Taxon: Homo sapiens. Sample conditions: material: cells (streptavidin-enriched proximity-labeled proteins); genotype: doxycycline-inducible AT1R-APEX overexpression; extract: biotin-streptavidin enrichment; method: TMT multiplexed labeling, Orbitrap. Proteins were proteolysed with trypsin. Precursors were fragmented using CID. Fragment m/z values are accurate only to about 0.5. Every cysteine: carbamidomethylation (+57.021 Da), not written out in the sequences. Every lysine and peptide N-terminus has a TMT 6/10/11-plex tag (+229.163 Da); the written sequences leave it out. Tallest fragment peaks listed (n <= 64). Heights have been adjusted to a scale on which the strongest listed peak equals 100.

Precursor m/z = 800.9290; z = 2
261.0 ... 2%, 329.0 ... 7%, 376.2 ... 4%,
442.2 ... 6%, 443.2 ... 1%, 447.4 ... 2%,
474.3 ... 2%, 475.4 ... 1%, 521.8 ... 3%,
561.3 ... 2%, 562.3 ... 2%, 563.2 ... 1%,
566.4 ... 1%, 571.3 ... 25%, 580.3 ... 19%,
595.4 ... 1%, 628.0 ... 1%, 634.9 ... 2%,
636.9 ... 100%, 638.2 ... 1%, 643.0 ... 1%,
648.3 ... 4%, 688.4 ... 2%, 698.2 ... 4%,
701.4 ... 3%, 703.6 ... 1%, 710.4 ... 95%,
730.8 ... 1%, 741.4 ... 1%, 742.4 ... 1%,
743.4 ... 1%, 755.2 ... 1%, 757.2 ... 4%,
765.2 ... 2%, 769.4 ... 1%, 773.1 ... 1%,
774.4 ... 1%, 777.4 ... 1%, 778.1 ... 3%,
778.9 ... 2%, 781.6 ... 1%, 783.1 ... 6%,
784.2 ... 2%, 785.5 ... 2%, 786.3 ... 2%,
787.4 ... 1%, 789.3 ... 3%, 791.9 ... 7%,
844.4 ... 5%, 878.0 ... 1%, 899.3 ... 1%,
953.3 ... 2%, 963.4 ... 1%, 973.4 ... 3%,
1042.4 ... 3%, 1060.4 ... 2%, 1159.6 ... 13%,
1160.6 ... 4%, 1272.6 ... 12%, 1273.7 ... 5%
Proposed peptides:
1. MLSSPVESVLFY	good, 90%
Calculated mass: 1599.8421 Da
Bond coverage: 5 of 11
Protein: Junction plakoglobin (JUP, P14923)
Position in protein: 234-245
Peptide ends: one end was not made by the enzyme
Residues the ladder does not order: M1-S4, P5-V6, S8-V9, F11-Y12
Peak identities:
1159.6  b9
1272.6  b10
791.9  prec-H2O 2+
329.0  y2
442.2  y3
844.4  b6
1273.7  b10 isotope
1160.6  b9 isotope
757.2  y6
648.3  b4
1042.4  b8-H2O
973.4  b7
953.3  y8
443.2  y3 isotope